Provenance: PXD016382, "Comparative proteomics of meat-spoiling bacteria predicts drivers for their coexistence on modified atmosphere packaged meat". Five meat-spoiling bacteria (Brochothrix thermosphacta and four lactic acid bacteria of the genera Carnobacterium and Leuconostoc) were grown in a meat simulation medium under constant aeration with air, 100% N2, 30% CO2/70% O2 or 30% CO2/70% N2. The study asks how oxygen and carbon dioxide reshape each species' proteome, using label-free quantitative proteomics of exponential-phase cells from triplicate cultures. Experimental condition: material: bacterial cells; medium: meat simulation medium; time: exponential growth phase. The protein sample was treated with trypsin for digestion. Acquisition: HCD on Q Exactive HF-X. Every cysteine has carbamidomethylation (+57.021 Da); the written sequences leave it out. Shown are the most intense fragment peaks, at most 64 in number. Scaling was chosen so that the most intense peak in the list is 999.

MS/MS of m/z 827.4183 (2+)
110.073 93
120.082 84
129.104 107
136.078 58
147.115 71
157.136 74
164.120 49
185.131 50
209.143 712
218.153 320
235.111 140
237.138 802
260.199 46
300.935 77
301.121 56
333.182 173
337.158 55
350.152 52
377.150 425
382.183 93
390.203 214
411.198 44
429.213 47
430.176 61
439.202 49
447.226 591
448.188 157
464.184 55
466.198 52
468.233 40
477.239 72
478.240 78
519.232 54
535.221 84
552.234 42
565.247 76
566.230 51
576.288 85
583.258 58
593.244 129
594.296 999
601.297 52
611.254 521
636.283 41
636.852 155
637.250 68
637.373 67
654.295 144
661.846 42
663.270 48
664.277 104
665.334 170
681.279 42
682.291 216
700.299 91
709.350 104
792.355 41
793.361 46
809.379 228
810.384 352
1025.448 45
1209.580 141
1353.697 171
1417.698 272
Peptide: HVPVYVQEDM(ox)VGHK - 60%; or something unlisted - 40%
Measured neutral mass: 1652.822 Da
Peaks accounted for: y1 (147.115), y12 (1417.698), y12^2 (709.350), b2 (237.138), b8-NH3^2 (468.233), a2 (209.143), imm. H (110.073), imm. Y (136.078)